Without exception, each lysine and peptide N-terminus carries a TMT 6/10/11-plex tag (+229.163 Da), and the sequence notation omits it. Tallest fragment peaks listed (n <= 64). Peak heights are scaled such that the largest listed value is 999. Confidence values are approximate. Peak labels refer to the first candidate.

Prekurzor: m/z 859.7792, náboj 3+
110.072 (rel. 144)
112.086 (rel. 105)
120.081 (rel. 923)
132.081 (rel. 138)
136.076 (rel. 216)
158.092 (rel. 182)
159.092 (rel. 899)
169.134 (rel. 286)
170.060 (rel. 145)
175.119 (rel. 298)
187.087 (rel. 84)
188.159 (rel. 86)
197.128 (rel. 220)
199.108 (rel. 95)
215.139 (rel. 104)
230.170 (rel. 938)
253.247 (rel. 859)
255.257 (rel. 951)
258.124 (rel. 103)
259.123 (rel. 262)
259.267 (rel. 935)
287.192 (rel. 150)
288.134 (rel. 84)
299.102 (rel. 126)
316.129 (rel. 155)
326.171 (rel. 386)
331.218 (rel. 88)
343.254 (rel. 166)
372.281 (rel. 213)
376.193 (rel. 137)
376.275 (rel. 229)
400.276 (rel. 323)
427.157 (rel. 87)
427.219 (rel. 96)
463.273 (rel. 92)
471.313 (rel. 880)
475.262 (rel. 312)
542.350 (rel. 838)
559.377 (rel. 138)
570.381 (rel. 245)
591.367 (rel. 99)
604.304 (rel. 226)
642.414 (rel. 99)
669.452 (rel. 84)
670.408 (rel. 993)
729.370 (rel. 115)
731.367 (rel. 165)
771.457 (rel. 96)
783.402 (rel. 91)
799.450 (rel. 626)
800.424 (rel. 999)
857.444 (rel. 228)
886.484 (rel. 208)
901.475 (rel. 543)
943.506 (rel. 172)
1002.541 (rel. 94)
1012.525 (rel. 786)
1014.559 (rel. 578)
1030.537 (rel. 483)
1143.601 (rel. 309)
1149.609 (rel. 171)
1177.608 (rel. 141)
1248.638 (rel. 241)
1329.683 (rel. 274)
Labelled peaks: 175.119 (y1), 376.193 (y4), 475.262 (y5), 604.304 (y6), 800.424 (y8), 901.475 (y9), 1014.559 (y10), 1143.601 (y11), 1329.683 (y12), 287.192 (b1), 400.276 (b2), 471.313 (b3), 542.350 (b4), 670.408 (b5), 799.450 (b6), 886.484 (b7), 943.506 (b8), 1030.537 (b9), 1177.608 (b10), 1248.638 (b11), 158.092 (y1-NH3), 783.402 (y8-NH3), 1012.525 (b9-H2O), 372.281 (a2), 642.414 (a5), 771.457 (a6), 1002.541 (a9), 1149.609 (a10), 169.134 (internal-PV-CO), 197.128 (internal-PV), 199.108 (internal-TP), 215.139 (internal-IT), 258.124 (internal-AW), 288.134 (internal-WE-CO), 316.129 (internal-WE), 326.171 (internal-PVE), 427.219 (internal-TPVE), 112.086 (imm(R-NH3)), 120.081 (imm(F)), 159.092 (imm(W)), 230.170 (intact tag)
Top hit: GIAAQESGSFAWEITPVEVSGGR (0.99)
Modifications: only the fixed ones
Elemental formula: C111[13C]4H178N29[15N]O37
Monoisotopic mass: 2576.3074 Da
Precursor mass error: +3.3 ppm
Intensity explained: 72%
Protein match: Aspartate transaminase aat1 (KIW84_020062, A0A9D4Y404)
Location: 198-220
Species: Pisum sativum
Measured neutral mass: 2576.316 Da
Residues whose order the peaks leave open: P16-V17, S20-G22

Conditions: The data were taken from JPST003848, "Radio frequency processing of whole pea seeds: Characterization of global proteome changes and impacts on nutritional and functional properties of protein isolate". Sampled organism(s): Lathyrus oleraceus subsp. oleraceus. Sample conditions: material: seed protein isolate. The proteins underwent trypsin digestion. Recorded on Q Exactive.